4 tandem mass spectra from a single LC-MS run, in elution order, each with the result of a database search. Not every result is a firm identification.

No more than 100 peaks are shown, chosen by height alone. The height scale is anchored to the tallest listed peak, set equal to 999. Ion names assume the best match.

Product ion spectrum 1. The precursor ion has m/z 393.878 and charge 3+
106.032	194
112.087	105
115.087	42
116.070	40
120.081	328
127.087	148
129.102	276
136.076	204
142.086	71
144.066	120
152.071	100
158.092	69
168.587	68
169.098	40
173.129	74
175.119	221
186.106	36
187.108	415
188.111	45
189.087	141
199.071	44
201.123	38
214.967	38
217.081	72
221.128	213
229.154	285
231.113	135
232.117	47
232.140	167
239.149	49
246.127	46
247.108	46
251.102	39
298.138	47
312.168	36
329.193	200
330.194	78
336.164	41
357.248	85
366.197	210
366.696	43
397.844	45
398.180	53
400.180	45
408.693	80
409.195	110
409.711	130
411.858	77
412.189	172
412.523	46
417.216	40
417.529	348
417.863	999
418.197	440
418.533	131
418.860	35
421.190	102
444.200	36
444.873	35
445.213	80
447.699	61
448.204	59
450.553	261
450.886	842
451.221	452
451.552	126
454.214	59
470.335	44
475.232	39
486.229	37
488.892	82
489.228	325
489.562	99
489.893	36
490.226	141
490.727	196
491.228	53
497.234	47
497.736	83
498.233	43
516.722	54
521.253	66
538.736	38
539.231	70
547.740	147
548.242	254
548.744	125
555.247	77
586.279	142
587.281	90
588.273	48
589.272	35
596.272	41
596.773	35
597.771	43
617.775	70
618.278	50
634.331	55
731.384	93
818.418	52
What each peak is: y1 175.119, y3 521.253, y4 634.331, y5 731.384, y5++ 366.197, y6 818.418, y6++ 409.711, y1-NH3 158.092, b2-H2O 231.113, a2 221.128, immonium R-NH3 112.087, immonium F 120.081, b2-H2O 13C 232.117, y5++ 13C 366.696
Top candidate: TFISPIK[+58.0055]C[+57.0215]R
Conf.: 40%

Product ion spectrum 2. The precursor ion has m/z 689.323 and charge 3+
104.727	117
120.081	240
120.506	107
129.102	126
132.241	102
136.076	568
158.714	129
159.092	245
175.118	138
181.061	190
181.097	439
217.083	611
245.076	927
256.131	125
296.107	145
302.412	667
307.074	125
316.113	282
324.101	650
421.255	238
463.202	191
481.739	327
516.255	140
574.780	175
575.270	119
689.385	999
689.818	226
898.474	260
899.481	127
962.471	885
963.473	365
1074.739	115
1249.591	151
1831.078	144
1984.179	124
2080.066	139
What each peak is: y1 175.118, y8 962.471, y8++ 481.739, y9++ 574.780, y10 1249.591, b2 245.076, b3 316.113, y8-CH4SO 898.474, a2 217.083, immonium W 159.092, y8-CH4SO 13C 899.481, y8 13C 963.473
Top candidate: DEASSVEVTWPDGK[+57.0215]M[+15.9949]VSR
Conf.: 35%

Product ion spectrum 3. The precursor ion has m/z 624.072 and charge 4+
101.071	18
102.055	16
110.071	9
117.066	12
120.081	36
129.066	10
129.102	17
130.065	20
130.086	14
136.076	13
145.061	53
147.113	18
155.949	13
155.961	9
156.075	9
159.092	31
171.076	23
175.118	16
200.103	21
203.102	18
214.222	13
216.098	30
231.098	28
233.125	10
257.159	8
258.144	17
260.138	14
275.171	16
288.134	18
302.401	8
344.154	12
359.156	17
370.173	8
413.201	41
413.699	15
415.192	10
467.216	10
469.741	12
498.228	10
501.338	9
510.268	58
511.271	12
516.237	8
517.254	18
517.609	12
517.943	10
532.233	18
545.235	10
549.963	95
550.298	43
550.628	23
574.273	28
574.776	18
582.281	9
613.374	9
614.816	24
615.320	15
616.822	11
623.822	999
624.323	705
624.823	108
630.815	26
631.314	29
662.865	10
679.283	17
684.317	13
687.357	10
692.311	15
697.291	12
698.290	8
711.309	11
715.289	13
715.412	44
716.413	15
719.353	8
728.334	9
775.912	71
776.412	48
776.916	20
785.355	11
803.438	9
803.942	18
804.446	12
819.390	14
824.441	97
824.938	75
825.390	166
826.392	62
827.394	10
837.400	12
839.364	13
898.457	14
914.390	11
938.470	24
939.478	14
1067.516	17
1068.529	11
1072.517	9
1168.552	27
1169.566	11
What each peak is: y1 147.113, y2 275.171, y4 501.338, y11++ 662.865, y13++ 775.912, y13+++ 517.609, y14++ 824.441, y14+++ 549.963, b2 231.098, b3 359.156, b4 545.235, y1-H2O 129.102, y1-NH3 130.086, y2-H2O 257.159, y2-NH3 258.144, b12-H2O++ 719.353, a2 203.102, immonium Q 101.071, immonium E 102.055, immonium H 110.071, immonium W 159.092, y13+++ 13C 517.943, y14+++ 13C 550.298, y14+++ 13C2 550.628, y13++ 13C 776.412, y13++ 13C2 776.916, y14++ 13C 824.938
Top candidate: TEQWSTLPPETK[+57.0215]DHAVDLIQK
Conf.: 55%
Other contenders: TEQWSTLPPETKDH[+57.0215]AVDLIQK (10%); TEQWSTLPPETKD[+57.0215]HAVDLIQK (5%)

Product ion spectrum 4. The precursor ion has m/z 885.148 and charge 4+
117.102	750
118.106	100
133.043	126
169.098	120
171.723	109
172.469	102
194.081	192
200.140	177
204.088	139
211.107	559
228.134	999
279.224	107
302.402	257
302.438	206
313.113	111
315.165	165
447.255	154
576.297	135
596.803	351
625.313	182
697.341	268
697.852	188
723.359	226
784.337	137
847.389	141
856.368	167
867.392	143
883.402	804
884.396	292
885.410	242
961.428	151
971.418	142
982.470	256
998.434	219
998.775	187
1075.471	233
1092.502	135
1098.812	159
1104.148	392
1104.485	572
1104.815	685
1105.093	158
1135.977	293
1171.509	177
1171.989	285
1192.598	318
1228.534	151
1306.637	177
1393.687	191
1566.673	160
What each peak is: y3 447.255, y4 576.297, y5 723.359, y6 883.402, y7 982.470, y9 1192.598, y9++ 596.803, y10++ 625.313, y11 1306.637, y12 1393.687, y12++ 697.341, y15++ 847.389, y21++ 1135.977, y22++ 1171.509, y28+++ 998.434, y31+++ 1104.148, b2 228.134, b3 315.165, b2-NH3 211.107, a2 200.140, immonium C(cam) 133.043, y28+++ 13C 998.775, y31+++ 13C 1104.485, y31+++ 13C2 1104.815
Top candidate: VQSTELC[+57.0215]AGHLAGGTDSC[+57.0215]QGDSGGPLVC[+57.0215]FEK[+57.0215]DK
Conf.: 30%

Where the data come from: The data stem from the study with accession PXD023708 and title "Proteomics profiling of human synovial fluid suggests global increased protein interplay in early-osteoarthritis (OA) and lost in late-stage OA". The sample was sourced from Homo sapiens. The study profiles the synovial fluid proteome of patients with late-stage knee osteoarthritis (arthroplasty), early knee osteoarthritis (arthroscopy for degenerative meniscal tear) and deceased controls without knee osteoarthritis. It examines differential expression and protein co-expression across the groups. Samples were measured mainly by data-independent acquisition, with some data-dependent runs. Sample details: material: synovial fluid; clinical group: knee osteoarthritis. Peptides were generated by digestion with trypsin. The peptide ions were fragmented by HCD; the mass spectrometer was Q Exactive HF-X.